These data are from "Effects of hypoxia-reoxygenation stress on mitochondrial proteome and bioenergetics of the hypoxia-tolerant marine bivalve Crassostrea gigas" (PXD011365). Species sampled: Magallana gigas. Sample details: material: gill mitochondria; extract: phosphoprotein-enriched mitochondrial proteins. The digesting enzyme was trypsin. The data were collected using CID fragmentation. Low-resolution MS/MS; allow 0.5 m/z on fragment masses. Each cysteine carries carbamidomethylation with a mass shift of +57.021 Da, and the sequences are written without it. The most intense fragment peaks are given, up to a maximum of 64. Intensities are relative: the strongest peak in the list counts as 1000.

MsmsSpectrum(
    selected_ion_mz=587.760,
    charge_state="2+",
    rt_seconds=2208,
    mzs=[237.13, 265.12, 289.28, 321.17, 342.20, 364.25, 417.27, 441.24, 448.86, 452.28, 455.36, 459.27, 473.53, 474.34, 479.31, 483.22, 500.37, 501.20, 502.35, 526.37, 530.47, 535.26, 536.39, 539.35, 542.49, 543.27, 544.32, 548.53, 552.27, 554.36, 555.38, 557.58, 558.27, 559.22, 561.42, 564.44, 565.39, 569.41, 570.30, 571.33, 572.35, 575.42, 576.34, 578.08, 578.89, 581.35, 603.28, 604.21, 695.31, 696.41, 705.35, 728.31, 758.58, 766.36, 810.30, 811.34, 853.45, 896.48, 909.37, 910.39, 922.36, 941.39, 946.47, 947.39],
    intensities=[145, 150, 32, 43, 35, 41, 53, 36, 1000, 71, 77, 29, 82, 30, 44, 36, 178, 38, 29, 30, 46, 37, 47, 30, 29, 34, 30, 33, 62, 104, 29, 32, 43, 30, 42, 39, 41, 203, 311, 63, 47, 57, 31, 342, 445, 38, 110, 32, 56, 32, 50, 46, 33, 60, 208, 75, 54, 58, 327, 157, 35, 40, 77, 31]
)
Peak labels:
y4: 417.27
y6: 603.28
y7: 766.36
y8: 853.45
y3-H2O: 342.20
b5-H2O: 554.36
precursor-H2O 2+: 578.89
b5-H2O isotope: 555.38
y6 isotope: 604.21
Candidate: SSFSYGEGNAR (confidence 90%) or TYVDNEYNR selected as M+1 (confidence 5%)
More than one sequence is compatible with the scan.
Modified residues: none | Formula: C49H71N15O19 | Monoisotopic mass: 1173.5051 Da | Intensity explained: 16% | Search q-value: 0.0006 | Observed mass: 1173.505 Da | Residues whose order the peaks leave open: S1-F3, G6-E7, G8-R11